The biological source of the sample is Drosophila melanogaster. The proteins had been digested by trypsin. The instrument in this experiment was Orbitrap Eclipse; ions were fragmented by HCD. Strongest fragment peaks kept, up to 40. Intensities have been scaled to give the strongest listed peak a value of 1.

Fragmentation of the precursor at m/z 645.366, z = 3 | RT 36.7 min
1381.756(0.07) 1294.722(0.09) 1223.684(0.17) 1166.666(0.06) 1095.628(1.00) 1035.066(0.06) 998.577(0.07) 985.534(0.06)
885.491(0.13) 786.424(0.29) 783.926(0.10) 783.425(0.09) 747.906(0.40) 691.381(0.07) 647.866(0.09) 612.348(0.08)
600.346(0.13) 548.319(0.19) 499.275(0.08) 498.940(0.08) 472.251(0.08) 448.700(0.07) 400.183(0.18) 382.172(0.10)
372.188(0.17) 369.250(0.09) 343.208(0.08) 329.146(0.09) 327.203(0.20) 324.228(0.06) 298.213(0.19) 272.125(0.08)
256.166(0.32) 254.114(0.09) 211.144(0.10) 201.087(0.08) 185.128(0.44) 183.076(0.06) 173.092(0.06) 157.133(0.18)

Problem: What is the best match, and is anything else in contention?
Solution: LALAAP(+15.99)SAGAPLVWKEAPR [90%]

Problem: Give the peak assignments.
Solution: 157.133 a2, 173.092 internal P(+15.99)S-CO, 183.076 internal P(+15.99)S-H2O, 185.128 b2, 201.087 internal P(+15.99)S, 211.144 internal PL, 254.114 internal AP(+15.99)S-H2O, 256.166 internal ALA, 272.125 internal AP(+15.99)S, 298.213 b3, 327.203 internal ALAA, 329.146 internal P(+15.99)SAG, 343.208 y3, 369.250 b4, 400.183 internal P(+15.99)SAGA, 472.251 y4, 548.319 y9²⁺, 600.346 y5, 612.348 y11²⁺, 647.866 y12²⁺, 691.381 y13²⁺, 747.906 y14²⁺, 783.425 y15²⁺, 783.926 y15²⁺ iso1, 786.424 y6, 885.491 y7, 998.577 y8, 1095.628 y9, 1166.666 y10, 1223.684 y11, 1294.722 y12, 1381.756 y13

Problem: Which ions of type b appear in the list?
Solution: b2, b3 and b4.

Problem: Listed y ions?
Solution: y3, y4, y5, y6, y7, y8, y9, y10, y11, y12, y13, y14 and y15.